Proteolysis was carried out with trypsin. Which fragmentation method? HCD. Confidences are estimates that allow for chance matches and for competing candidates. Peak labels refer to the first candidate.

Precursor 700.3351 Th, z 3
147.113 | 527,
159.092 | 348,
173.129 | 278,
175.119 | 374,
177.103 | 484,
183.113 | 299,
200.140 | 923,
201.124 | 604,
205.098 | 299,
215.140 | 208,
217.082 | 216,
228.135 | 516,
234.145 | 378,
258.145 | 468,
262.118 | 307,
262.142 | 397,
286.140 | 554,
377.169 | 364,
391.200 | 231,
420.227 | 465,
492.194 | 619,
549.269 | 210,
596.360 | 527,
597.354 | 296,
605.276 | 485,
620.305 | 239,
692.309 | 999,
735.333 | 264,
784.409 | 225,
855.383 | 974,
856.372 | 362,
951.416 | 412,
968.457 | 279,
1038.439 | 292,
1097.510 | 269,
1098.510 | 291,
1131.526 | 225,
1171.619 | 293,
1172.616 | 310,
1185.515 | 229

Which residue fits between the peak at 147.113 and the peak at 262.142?
Peak-to-peak difference 115.029; matches aspartate (D), residue mass 115.027.

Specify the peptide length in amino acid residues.
Residue count: 19.

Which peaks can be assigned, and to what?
[(147.113, "y1"), (262.142, "y2"), (377.169, "y3"), (492.194, "y4"), (605.276, "y5"), (692.309, "y6"), (855.383, "y7"), (968.457, "y8"), (1097.510, "y9"), (205.098, "b2"), (262.118, "b3"), (1131.526, "b11"), (951.416, "y8-17"), (177.103, "a2"), (173.129, "internal-SL-28"), (183.113, "internal-SL-18"), (200.140, "internal-QV-28"), (201.124, "internal-SL"), (228.135, "internal-QV"), (286.140, "internal-DGL"), (1098.510, "y9 M+1")]

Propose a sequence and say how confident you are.
GFGVDGLQVEELYSLDDDK
Confidence in the match: 0.99
Could also be: none in contention

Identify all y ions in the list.
y1, y2, y3, y4, y5, y6, y7, y8 and y9.

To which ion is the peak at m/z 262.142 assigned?
m/z 262.142 is labelled y2, which refers to the last 2 residues (DK), charge 1+.